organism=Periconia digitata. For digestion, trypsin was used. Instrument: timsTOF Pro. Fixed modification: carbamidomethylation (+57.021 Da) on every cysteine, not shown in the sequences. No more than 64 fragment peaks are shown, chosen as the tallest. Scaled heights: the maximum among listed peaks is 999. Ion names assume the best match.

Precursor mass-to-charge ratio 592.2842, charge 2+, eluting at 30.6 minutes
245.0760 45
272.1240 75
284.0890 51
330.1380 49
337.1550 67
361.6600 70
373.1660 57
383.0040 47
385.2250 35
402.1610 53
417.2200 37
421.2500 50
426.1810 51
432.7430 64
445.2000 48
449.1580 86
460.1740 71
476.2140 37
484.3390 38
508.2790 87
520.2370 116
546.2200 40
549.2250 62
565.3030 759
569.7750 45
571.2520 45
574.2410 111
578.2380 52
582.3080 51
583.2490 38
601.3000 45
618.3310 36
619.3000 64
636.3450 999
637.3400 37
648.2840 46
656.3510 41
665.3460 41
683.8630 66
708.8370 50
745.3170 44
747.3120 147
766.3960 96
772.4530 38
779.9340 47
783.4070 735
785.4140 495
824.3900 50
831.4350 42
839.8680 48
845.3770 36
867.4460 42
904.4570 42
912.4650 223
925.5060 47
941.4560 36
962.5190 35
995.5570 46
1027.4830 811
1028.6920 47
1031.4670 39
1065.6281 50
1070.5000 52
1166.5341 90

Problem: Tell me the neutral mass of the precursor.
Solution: Neutral mass = 2 × (m/z − 1.00728) = 1182.554 Da.

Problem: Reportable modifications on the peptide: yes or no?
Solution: Nope.

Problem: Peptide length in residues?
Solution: It contains 11 residues.

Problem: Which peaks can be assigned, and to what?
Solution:
421.25,y3 +VFR
508.28,y4 +S
565.30,y5 +G
636.35,y6 +A
783.41,y7 +F
912.47,y8 +E
1027.48,y9 +D
272.12,b3 +GVD
618.33,y6-H2O
766.40,y7-NH3
745.32,b8-H2O
245.08,internal DE

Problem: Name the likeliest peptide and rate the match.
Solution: GVDEFAGSVFR, high, 99%